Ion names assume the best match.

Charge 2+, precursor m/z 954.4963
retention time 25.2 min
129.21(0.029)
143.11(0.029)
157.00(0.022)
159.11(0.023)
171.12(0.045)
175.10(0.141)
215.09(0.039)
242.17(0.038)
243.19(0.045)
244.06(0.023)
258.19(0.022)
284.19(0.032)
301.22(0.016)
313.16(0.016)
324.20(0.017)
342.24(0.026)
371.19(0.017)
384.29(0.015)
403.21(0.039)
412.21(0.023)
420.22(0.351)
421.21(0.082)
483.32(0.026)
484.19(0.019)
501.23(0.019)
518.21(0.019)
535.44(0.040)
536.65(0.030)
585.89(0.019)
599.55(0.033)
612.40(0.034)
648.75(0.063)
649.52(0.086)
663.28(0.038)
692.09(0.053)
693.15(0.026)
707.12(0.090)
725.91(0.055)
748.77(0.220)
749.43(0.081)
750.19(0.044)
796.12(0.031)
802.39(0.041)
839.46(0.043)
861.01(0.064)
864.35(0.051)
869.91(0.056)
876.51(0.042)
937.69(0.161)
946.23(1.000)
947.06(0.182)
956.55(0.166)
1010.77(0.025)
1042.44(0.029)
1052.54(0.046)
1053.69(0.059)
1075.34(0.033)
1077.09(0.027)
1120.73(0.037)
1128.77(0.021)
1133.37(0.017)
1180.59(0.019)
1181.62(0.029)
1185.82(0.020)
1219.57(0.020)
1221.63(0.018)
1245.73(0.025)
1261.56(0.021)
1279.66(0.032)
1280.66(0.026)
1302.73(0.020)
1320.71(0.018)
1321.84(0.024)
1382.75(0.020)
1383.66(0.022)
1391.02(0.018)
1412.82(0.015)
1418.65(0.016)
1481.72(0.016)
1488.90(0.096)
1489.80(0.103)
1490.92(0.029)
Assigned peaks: 175.10: y1 +R | 420.22: y3 +NM | 663.28: y5 +QD | 748.77: y12(2+) | 171.12: b2 +AV | 284.19: b3 +L | 412.21: b4 +Q | 483.32: b5 +A | 612.40: b6 +E | 839.46: b8 +VQ | 1245.73: b11 +HLR | 1488.90: b13 +QD | 403.21: y3-NH3 | 802.39: y6-NH3 | 1052.54: y8-NH3 | 1279.66: y10-NH3 | 143.11: a2 | 421.21: y3 isotope | 1280.66: y10-NH3 isotope | 1489.80: b13 isotope
Assignment: AVLQAEVQHLRQDNMR (confident, 99%)
Elemental formula: C79H134N28O25S | Precursor mass error: -0.8 ppm | Share of listed intensity explained: 31% | Cleavages seen: 9 of 15 | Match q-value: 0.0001 | Protein: Signal-induced proliferation-associated 1-like protein 2 (Sipa1l2, Q80TE4) | Residues: 1680-1695 | Protein's organism: Mus musculus | Measured neutral mass: 1906.978 Da | Residues whose order the peaks leave open: A1-V2, V7-Q8, H9-R11, Q12-D13, N14-M15

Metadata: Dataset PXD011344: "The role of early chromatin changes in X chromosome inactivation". The sample under study is from Mus musculus. Experimental condition: strain: TX1072 female embryonic stem cell line or derived clone; material: embryonic stem cell nuclear extract; extract: anti-FLAG immunoprecipitation, on-bead digest. The sample was digested using trypsin. Spectra were acquired by HCD fragmentation; the instrument was Orbitrap Fusion. Expect fragment mass errors of up to 0.5 m/z.